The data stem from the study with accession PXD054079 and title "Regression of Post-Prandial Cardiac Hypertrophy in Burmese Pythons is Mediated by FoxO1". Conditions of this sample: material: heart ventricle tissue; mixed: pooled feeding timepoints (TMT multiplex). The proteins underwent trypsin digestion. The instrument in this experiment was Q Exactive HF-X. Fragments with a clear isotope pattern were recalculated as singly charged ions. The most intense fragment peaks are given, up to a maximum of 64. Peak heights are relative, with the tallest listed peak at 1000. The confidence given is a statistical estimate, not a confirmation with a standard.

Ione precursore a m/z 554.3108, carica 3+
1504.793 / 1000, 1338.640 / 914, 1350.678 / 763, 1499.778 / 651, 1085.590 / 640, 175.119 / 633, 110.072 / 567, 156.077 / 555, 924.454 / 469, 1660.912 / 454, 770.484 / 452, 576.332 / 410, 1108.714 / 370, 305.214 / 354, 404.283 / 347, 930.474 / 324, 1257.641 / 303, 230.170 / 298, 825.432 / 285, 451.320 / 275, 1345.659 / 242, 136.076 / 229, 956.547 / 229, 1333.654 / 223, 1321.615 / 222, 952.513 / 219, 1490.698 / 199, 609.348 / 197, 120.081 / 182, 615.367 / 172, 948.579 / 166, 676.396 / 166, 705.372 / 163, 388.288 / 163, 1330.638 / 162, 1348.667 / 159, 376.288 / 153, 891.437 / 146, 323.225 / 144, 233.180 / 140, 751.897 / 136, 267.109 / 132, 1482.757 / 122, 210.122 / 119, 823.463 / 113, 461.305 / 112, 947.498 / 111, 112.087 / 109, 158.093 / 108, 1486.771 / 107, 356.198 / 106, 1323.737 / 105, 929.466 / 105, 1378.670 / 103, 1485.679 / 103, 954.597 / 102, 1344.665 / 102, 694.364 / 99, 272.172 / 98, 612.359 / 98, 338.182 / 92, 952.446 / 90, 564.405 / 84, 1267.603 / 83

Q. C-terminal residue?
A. Arginine, i.e. R.

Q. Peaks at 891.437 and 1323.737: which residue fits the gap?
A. The interval measures 432.300 and matches lysine (K) with a TMTpro tag, residue mass 432.302.

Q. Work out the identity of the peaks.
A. 175.119 = y1 +R, 338.182 = y2 +Y, 770.484 = y3 +K[+304.2071], 956.547 = y5 +AD, 1085.590 = y6 +E, 1257.641 = y8 +GN[+0.9840], 404.283 = b1 +[+304.2071]-V, 461.305 = b2 +G, 576.332 = b3 +N[+0.9840], 705.372 = b4 +E, 891.437 = b6 +AD, 1323.737 = b7 +K[+304.2071], 158.093 = y1-NH3, 376.288 = a1, 1660.912 = precursor, 112.087 = immonium R-NH3, 136.076 = immonium Y, 305.214 = intact tag

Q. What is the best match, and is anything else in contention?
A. [+304.2071]-VGN[+0.9840]EADK[+304.2071]YR
Conf.: very strong

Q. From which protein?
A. Fibrinogen gamma chain (FGG, A0A9F3QUW8), residues 288 to 296.

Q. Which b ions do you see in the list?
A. b1, b2, b3, b4, b6 and b7.

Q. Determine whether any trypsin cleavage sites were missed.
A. The number of missed sites is 1: after K7.